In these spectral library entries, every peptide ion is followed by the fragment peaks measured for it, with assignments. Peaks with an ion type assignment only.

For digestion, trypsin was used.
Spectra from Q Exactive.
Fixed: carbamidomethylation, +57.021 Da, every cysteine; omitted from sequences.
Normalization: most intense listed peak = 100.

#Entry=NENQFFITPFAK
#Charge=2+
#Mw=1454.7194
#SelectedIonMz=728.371
101.071;5.5 <imm Q>
102.056;19.6 <imm E>
120.081;89.4 <imm F>
129.103;23.8 <y(1)-H2O>
130.087;9.0 <y(1)-NH3>
147.113;17.8 <y(1)>
199.108;5.1 <internal TP>
200.140;6.0 <y(2)-H2O>
201.124;6.2 <y(2)-NH3>
215.139;4.7 <internal IT>
216.098;29.6 <a(2)>
217.134;15.0 <internal PF-CO>
218.151;33.6 <y(2)>
226.083;35.0 <b(2)-H2O>
227.066;6.2 <b(2)-NH3>
233.165;5.1 <internal FI-CO>
243.109;20.9 <internal NQ>
244.093;33.0 <b(2)>
245.129;20.3 <internal PF>
261.160;3.9 <internal FI>
267.149;9.3 <internal FF-CO>
295.145;10.6 <internal FF>
316.167;24.9 <internal PFA>
341.109;7.9 <b(3)-NH3>
346.178;6.3 <internal TPF>
358.137;13.8 <b(3)>
365.219;12.3 <y(3)>
390.178;7.8 <internal NQF>
417.213;4.8 <internal TPFA>
444.261;4.5 <y(4)-H2O>
462.273;100.0 <y(4)>
545.308;7.6 <y(5)-H2O>
563.321;33.8 <y(5)>
676.403;12.7 <y(6)>
823.477;17.5 <y(7)>
970.546;5.8 <y(8)>
$$$$
Reliability: very high

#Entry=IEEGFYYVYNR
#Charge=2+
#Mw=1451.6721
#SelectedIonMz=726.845
102.055;20.1 <imm E>
120.081;100.0 <imm F>
136.076;69.0 <imm Y>
157.108;5.4 <y(1)-H2O>
175.119;28.1 <y(1)>
215.139;78.1 <a(2)>
243.133;48.1 <b(2)>
272.136;9.0 <y(2)-NH3>
289.162;10.8 <y(2)>
299.140;6.6 <internal YY-CO>
327.134;9.4 <internal YY>
368.160;8.9 <internal GFY>
435.201;9.9 <y(3)-NH3>
452.223;28.5 <y(3)>
551.292;29.9 <y(4)>
714.353;47.0 <y(5)>
877.428;50.3 <y(6)>
1024.472;10.4 <y(7)>
1081.500;64.9 <y(8)>
1210.551;88.6 <y(9)>
$$$$
Reliability: very high

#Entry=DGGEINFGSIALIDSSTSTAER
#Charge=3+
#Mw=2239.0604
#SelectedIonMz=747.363
102.056;10.0 <imm E>
120.081;17.3 <imm F>
157.134;3.7 <internal IA-CO>
173.056;9.0 <b(2)>
175.120;29.6 <y(1)>
185.129;4.9 <internal IA>
187.072;14.8 <internal GE>
201.123;8.9 <internal SI>
229.119;7.7 <internal ID>
230.077;19.6 <b(3)>
234.124;3.7 <internal NF-CO>
244.092;5.0 <internal GGE>
262.117;3.6 <internal NF>
329.183;4.6 <internal GSIA>
341.109;3.7 <b(4)-H2O>
357.179;3.5 <internal EIN>
359.119;27.8 <b(4)>
375.198;8.3 <y(3)>
476.247;7.4 <y(4)>
563.281;27.5 <y(5)>
664.329;25.1 <y(6)>
733.328;4.9 <b(7)>
751.359;25.5 <y(7)>
838.391;64.6 <y(8)>
859.353;6.7 <b(9)-H2O>
860.346;3.2 <b(9)-NH3>
935.401;12.5 <y(9)-H2O>
953.419;100.0 <y(9)>
1048.482;7.6 <y(10)-H2O>
1061.501;3.8 <b(11)>
1066.497;40.2 <y(10)>
1179.574;14.8 <y(11)>
1250.612;7.4 <y(12)>
$$$$
Reliability: very high

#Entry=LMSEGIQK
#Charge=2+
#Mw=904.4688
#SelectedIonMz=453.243
101.071;11.6 <imm Q>
102.056;10.1 <imm E>
104.054;18.5 <imm M>
129.103;100.0 <y(1)-H2O>
130.087;28.0 <y(1)-NH3>
147.113;42.2 <y(1)>
217.138;72.4 <a(2)>
257.161;38.1 <y(2)-H2O>
258.145;64.7 <y(2)-NH3>
275.172;29.7 <y(2)>
445.279;30.4 <y(4)>
556.310;4.1 <y(5)-H2O>
574.326;3.9 <y(5)>
661.355;51.6 <y(6)>
792.400;16.7 <y(7)>
$$$$
Reliability: very high

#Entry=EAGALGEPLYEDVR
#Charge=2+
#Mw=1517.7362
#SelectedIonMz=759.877
101.071;3.3 <internal AG-CO>
102.056;8.3 <a(1)>
129.066;2.0 <internal AG>
136.076;14.8 <imm Y>
171.113;2.3 <internal LG>
173.092;6.5 <a(2)>
175.119;19.6 <y(1)>
183.076;18.8 <b(2)-H2O>
183.149;5.4 <internal PL-CO>
187.072;4.0 <internal GE>
201.086;4.3 <b(2)>
211.144;8.2 <internal PL>
240.098;4.9 <b(3)-H2O>
242.150;1.9 <internal GAL>
258.109;15.5 <b(3)>
274.187;61.9 <y(2)>
284.124;3.3 <internal GEP>
300.156;1.9 <internal LGE>
311.135;18.0 <b(4)-H2O>
329.145;8.5 <b(4)>
389.213;3.1 <y(3)>
397.207;3.0 <internal LGEP>
424.219;4.4 <b(5)-H2O>
481.243;2.0 <b(6)-H2O>
503.253;1.9 <internal EPLY>
618.279;4.1 <internal PLYED>
681.317;6.1 <y(5)>
794.406;3.0 <y(6)>
874.429;3.0 <y(7)-NH3>
891.458;100.0 <y(7)>
1020.492;9.0 <y(8)>
1060.495;2.2 <y(9)-NH3>
1077.525;67.4 <y(9)>
1190.597;22.4 <y(10)>
$$$$
Reliability: very high